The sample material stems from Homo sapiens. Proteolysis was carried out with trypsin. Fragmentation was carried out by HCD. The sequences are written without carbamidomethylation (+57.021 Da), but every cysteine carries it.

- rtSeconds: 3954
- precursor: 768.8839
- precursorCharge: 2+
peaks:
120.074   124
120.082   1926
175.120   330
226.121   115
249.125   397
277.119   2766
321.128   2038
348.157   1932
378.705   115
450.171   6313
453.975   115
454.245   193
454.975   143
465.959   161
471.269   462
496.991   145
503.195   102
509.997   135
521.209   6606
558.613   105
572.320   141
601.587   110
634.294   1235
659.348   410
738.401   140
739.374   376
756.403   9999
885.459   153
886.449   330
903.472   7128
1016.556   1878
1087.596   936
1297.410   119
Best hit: [+42.0106]-MFEAIFPSTPQAR - 99%
Modifications: acetylation on the N-terminus
Chemical formula: C70H105N17O20S
Calculated monoisotopic mass: 1535.7443 Da
Error: +5.9 ppm
Share of listed intensity explained: 97%
Cleavages seen: 9 of 12
Source protein: Coiled-coil domain-containing protein 27 (CCDC27, Q2M243)
Residues: 1-13
Neutral mass: 1535.753 Da
Order taken from the database: M1-F2, P10-A12
Fragment ions: y1+ +R at 175.12, y4+ +PQA at 471.27, y5+ +T at 572.32, y6+ +S at 659.35, y7+ +P at 756.40, y7++ at 378.71, y8+ +F at 903.47, y9+ +I at 1016.56, y10+ +A at 1087.60, b2+ +[+42.0106]-MF at 321.13, b3+ +E at 450.17, b4+ +A at 521.21, b5+ +I at 634.29, y4-NH3+ at 454.25, y7-NH3+ at 739.37, y8-H2O+ at 885.46, y8-NH3+ at 886.45, b4-H2O+ at 503.20, internal PQ at 226.12, internal FE-CO at 249.13, internal FE at 277.12, internal FEA at 348.16, imm F at 120.08